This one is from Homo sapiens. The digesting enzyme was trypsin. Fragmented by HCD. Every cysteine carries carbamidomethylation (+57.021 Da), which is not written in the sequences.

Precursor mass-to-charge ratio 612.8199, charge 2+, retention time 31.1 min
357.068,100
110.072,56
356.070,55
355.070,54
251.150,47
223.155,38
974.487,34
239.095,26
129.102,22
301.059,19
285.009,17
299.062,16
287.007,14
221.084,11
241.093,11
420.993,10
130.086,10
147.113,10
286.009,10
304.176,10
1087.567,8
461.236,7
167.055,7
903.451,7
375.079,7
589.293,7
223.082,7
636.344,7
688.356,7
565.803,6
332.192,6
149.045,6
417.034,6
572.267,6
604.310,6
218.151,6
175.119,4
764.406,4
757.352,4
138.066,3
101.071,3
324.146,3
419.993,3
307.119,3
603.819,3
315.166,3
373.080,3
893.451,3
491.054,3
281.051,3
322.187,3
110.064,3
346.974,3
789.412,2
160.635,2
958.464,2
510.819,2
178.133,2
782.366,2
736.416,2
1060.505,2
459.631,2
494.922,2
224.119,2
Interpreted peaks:
y1	147.113
y2	218.151
y3	332.192
y4	461.236
y5	589.293
y6	688.356
y7	789.412
y8	903.451
y9	974.487
y10	1087.567
b2	251.150
b3	322.187
b6	636.344
b7	764.406
b8	893.451
y1-H2O	129.102
y1-NH3	130.086
y3-NH3	315.166
y5-NH3	572.267
b3-H2O	304.176
b10-H2O	1060.505
a2	223.155
p-H2O^2+	603.819
p-NH3^2+	604.310
Q immonium	101.071
H immonium	110.072
Possible peptides: {"HLANTVQENAK": "confident, 99%"}
Monoisotopic mass: 1223.6258 Da
Backbone bonds with an ion: 10 of 10
From protein: Dynein axonemal heavy chain 10 (DNAH10, Q8IVF4)
Organism: Homo sapiens
Observed mass: 1223.625 Da